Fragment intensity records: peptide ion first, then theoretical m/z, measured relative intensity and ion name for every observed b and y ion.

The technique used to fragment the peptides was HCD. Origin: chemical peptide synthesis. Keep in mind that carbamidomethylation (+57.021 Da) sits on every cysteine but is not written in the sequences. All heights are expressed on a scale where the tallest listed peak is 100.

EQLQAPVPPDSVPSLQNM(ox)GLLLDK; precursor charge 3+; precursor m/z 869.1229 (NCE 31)
147.113 82 y1+
258.108 21 b2+
262.140 100 y2+
375.224 94 y3+
460.250 9 y8++
488.308 23 y4+
499.251 39 b4+
524.279 42 y9++
570.288 50 b5+
658.413 7 y6+
667.341 3 b6+
672.863 47 y12++
766.409 37 b7+
805.449 3 y7+
919.492 20 y8+
920.480 100 y17++
1054.059 4 y20++
1162.574 3 b11+
1238.659 15 y23++
1247.666 19 y11+
1344.719 32 y12+
1445.727 2 b14+
1742.899 6 y16+

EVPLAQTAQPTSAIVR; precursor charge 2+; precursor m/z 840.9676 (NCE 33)
175.119 100 y1+
229.118 26 b2+
326.171 16 b3+
726.912 13 y14++
743.441 75 y7+
871.500 39 y8+
942.537 30 y9+
1043.584 48 y10+
1171.643 40 y11+
1242.680 45 y12+

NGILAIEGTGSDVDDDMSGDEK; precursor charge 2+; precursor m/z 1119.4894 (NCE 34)
147.113 17 y1+
172.072 57 b2+
285.156 100 b3+
469.277 44 b5+
535.236 21 y5+
666.276 29 y6+
781.303 38 y7+
1011.357 24 y9+
1110.426 21 y10+
1225.453 25 y11+
1470.554 19 y14+
1527.575 21 y15+
1656.618 26 y16+

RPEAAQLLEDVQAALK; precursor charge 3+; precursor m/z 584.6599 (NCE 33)
147.113 8 y1+
254.161 3 b2+
260.197 7 y2+
263.143 4 b5++
315.203 1 y6++
327.172 13 b6++
331.234 10 y3+
383.204 2 b3+
383.714 10 b7++
402.271 15 y4+
440.256 3 b8++
454.241 12 b4+
493.779 1 y9++
504.777 1 b9++
525.278 26 b5+
530.330 12 y5+
562.291 1 b10++
629.398 13 y6+
653.337 100 b6+
711.373 1 b13++
744.425 31 y7+
766.421 74 b7+
873.468 53 y8+
879.505 10 b8+
986.552 19 y9+
1008.547 2 b9+
1099.636 5 y10+
1123.574 7 b10+
1222.643 1 b11+

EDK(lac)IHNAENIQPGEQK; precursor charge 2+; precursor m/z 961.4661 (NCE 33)
147.113 7 y1+
275.171 9 y2+
404.214 3 y3+
445.193 32 b3+
461.235 9 y4+
558.288 100 y5+
682.826 10 b11++
682.831 10 y12++
686.347 4 y6+
695.336 11 b5+
799.431 3 y7+
809.379 10 b6+
839.431 4 y14++
880.416 8 b7+
913.474 5 y8+
1009.458 9 b8+
1042.516 4 y9+
1113.553 7 y10+
1123.501 10 b9+
1227.596 10 y11+
1236.585 16 b10+
1364.644 30 b11+
1364.655 30 y12+
1477.739 3 y13+

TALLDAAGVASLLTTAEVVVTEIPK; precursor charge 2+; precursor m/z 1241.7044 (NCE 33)
147.113 9 y1+
173.092 53 b2+
244.166 100 y2+
286.176 78 b3+
357.250 23 y3+
399.260 15 b4+
486.292 17 y4+
514.287 21 b5+
585.324 17 b6+
587.340 41 y5+
656.361 15 b7+
686.408 25 y6+
713.383 21 b8+
785.477 14 y7+
812.451 18 b9+
883.488 6 b10+
884.545 5 y8+
949.546 2 y19++
970.520 2 b11+
1013.588 9 y9+
1042.578 3 y21++
1083.604 1 b12+
1084.625 12 y10+
1185.672 10 y11+
1196.688 1 b13+
1286.720 15 y12+
1297.736 1 b14+
1398.784 1 b15+
1399.804 15 y13+
1512.888 5 y14+
1598.864 1 b17+
1599.920 10 y15+
1670.958 12 y16+
1770.026 1 y17+
1827.047 1 y18+

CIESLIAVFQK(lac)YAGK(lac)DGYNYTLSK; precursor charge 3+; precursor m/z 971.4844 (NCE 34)
147.113 100 y1+
234.145 81 y2+
347.229 41 y3+
448.277 99 y4+
611.340 37 y5+
725.383 54 y6+
776.370 31 y13++
945.468 87 y8+
1060.495 61 y9+
1317.632 79 y11+
1388.669 59 y12+

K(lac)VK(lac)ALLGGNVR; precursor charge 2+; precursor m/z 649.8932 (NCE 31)
175.119 31 y1+
274.187 3 y2+
300.192 41 b2+
388.230 3 y3+
445.252 5 y4+
500.301 52 y9++
500.308 52 b3+
502.273 70 y5+
571.345 16 b4+
615.357 46 y6+
684.429 5 b5+
728.441 48 y7+
799.478 81 y8+
854.535 1 b7+
999.595 100 y9+
1025.599 1 b9+
1098.663 10 y10+

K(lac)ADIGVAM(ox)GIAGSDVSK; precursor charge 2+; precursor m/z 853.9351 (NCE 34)
147.113 11 y1+
234.145 16 y2+
272.160 36 b2+
333.213 6 y3+
387.187 100 b3+
535.272 7 y5+
557.293 5 b5+
592.294 16 y6+
656.361 8 b6+
663.331 26 y7+
727.398 4 b7+
776.415 7 y8+
833.436 17 y9+
980.472 8 y10+
1051.509 24 y11+
1150.577 9 y12+
1207.599 25 y13+
1320.683 10 y14+
1435.710 7 y15+

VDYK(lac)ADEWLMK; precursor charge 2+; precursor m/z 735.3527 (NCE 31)
147.113 31 y1+
215.103 34 b2+
278.153 38 y2+
378.166 7 b3+
391.237 23 y3+
411.197 3 y6++
546.773 10 y8++
577.317 20 y4+
628.305 16 y9++
649.319 2 b5+
662.300 1 b10++
706.359 18 y5+
764.346 2 b6+
821.386 36 y6+
892.423 100 y7+
1079.468 1 b8+
1092.539 35 y8+
1192.552 1 b9+
1255.603 13 y9+
1323.593 1 b10+
1370.630 9 y10+

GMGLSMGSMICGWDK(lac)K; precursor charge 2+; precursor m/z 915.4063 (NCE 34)
147.113 19 y1+
189.069 38 b2+
246.091 85 b3+
347.229 100 y2+
359.175 8 b4+
446.207 10 b5+
462.256 52 y3+
648.335 16 y4+
705.357 65 y5+
1253.565 32 y10+

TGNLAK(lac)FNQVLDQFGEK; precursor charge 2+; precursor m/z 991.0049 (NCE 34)
147.113 18 y1+
159.076 13 b2+
273.119 100 b3+
276.155 4 y2+
333.177 38 y3+
386.203 28 b4+
457.241 28 b5+
480.245 47 y4+
608.304 47 y5+
657.357 19 b6+
723.331 58 y6+
804.425 7 b7+
836.415 76 y7+
918.468 6 b8+
935.483 40 y8+
1046.526 21 b9+
1063.542 19 y9+
1145.595 3 b10+
1177.585 59 y10+
1324.653 87 y11+
1524.769 44 y12+
1595.806 32 y13+

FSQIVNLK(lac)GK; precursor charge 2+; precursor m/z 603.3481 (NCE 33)
147.113 11 y1+
204.134 17 y2+
235.108 11 b2+
363.166 20 b3+
365.727 2 y6++
404.250 40 y3+
476.250 8 b4+
517.334 20 y4+
575.319 2 b5+
631.377 54 y5+
730.446 100 y6+
802.446 1 b7+
843.530 60 y7+
971.588 15 y8+
1058.620 14 y9+

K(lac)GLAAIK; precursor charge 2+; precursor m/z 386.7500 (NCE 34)
147.113 100 y1+
258.145 8 b2+
260.197 82 y2+
331.234 37 y3+
371.229 2 b3+
402.271 55 y4+
515.355 30 y5+
626.387 15 b6+